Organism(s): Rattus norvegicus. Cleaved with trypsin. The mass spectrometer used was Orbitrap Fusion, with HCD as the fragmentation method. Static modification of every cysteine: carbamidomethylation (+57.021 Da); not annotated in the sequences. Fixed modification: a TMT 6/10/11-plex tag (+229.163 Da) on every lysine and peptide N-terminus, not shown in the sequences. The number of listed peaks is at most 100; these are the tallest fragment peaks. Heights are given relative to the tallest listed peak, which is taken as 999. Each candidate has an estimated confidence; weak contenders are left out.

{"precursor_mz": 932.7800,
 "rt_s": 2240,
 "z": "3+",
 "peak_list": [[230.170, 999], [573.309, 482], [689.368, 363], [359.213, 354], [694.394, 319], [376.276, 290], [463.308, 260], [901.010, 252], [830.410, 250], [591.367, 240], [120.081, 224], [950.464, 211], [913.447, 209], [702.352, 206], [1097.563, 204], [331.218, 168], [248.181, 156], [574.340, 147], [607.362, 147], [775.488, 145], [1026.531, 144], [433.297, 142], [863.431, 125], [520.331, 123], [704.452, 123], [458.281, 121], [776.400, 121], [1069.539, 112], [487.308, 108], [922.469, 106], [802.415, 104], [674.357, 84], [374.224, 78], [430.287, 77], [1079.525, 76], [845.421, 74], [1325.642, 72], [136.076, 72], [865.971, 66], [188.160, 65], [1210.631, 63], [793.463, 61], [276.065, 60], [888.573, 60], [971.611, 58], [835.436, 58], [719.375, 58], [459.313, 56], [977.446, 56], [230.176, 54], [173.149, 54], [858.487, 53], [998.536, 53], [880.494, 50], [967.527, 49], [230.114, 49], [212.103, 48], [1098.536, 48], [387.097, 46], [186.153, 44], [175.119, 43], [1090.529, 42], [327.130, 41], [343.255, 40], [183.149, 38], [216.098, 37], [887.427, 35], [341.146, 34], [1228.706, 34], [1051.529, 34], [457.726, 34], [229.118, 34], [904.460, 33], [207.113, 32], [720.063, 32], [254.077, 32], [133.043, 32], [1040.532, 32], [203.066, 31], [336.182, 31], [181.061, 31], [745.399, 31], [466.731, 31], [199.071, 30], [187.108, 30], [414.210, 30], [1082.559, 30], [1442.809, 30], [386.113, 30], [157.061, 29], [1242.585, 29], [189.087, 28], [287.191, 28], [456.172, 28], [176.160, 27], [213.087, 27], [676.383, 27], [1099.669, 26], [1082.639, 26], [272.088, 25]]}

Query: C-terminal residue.
K (lysine).

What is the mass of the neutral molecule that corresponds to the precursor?
By the relation M = (m/z − 1.00728) × 3, M is 2795.318 Da.

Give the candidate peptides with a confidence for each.
GSLSDSSSFLDTQCDSSVSSSGK
Confidence in the match: 0.99

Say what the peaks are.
{"120.081": "imm(F)", "133.043": "imm(C(cam))", "230.170": "tag ion", "287.191": "b1", "374.224": "b2", "376.276": "y1", "433.297": "y2", "459.313": "a3", "487.308": "b3", "520.331": "y3", "574.340": "b4", "607.362": "y4", "676.383": "y5-H2O", "689.368": "b5", "694.394": "y5", "776.400": "b6", "793.463": "y6", "835.436": "a7", "845.421": "b7-H2O", "863.431": "b7", "880.494": "y7", "922.469": "a8", "950.464": "b8", "967.527": "y8", "1079.525": "b9-H2O", "1082.559": "y9", "1242.585": "y10", "1325.642": "b11"}

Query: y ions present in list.
y1, y2, y3, y4, y5, y6, y7, y8, y9 and y10.

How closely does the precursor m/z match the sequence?
Theory gives m/z 932.7797; the error is then +0.3 ppm.

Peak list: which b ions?
b1, b2, b3, b4, b5, b6, b7, b8 and b11.

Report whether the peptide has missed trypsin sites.
No.